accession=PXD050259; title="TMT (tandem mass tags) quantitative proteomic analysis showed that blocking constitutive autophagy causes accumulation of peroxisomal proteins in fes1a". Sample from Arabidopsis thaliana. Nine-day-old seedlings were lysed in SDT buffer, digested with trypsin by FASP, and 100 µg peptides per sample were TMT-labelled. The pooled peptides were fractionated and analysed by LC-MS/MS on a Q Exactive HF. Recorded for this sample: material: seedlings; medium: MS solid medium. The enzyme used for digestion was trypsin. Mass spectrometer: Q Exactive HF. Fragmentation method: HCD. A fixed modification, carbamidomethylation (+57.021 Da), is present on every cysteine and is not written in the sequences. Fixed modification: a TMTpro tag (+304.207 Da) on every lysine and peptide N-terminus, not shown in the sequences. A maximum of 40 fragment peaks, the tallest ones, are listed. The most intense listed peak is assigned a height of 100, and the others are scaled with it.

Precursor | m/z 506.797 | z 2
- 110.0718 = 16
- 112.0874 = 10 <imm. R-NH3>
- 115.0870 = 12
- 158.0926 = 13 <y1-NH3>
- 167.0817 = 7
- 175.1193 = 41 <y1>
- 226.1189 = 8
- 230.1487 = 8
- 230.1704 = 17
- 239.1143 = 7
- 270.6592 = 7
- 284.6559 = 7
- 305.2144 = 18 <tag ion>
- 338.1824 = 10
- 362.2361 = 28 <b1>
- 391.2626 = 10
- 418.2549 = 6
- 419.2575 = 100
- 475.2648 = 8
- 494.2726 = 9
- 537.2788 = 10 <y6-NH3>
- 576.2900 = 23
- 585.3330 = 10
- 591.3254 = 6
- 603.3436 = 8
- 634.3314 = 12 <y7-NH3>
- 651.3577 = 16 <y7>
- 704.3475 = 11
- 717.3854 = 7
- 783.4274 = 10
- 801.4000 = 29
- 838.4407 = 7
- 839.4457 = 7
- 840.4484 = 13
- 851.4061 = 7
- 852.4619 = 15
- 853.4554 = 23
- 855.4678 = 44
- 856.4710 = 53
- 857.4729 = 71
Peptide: GPPPGAGR
Assignment confidence: strong
Explained intensity: 21%
Bond coverage: 2 of 7
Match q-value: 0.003